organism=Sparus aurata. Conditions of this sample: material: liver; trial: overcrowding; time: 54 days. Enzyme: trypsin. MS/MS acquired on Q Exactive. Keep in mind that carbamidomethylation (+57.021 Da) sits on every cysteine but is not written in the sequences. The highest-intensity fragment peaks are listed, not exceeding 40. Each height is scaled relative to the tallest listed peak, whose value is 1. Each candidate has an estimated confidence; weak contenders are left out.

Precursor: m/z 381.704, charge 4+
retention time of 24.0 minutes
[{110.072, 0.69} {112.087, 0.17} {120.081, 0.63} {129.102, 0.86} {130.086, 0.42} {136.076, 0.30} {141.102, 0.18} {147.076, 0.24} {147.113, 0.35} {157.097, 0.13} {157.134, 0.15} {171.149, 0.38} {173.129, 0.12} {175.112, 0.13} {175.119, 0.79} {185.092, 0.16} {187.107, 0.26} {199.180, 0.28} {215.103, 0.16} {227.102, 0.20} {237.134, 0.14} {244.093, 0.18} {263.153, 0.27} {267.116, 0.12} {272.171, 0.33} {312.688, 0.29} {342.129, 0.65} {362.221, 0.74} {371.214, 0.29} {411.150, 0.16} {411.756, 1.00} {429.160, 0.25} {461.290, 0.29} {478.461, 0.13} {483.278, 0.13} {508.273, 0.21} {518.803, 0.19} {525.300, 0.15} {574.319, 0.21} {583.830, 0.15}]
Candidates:
  SSSPEDVVVVHGRR: firm
Monoisotopic mass: 1522.7852 Da
Share of listed intensity explained: 65%
Backbone bonds with an ion: 8 of 13
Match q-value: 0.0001
Protein match: Acetyl-CoA acyltransferase 1 (ACAA1, A0A671VMM4)
Protein's organism: Sparus aurata
Observed mass: 1522.787 Da
Residues the ladder does not order: S1-E5, G12-R13
Peak identities:
* 110.072 = immonium H
* 112.087 = immonium R-NH3
* 130.086 = y3 3+
* 147.076 = a2
* 157.097 = SP-CO internal
* 175.119 = y1
* 185.092 = SP internal
* 187.107 = DV-CO internal
* 215.103 = DV internal
* 227.102 = PE internal
* 237.134 = VH internal
* 244.093 = b3-H2O
* 263.153 = y4 2+
* 312.688 = y5 2+
* 342.129 = PED internal
* 362.221 = y6 2+
* 371.214 = y3-NH3
* 411.756 = y7 2+
* 429.160 = SPED internal
* 461.290 = y8 2+
* 508.273 = y4-NH3
* 518.803 = y9 2+
* 525.300 = y4
* 574.319 = y10-H2O 2+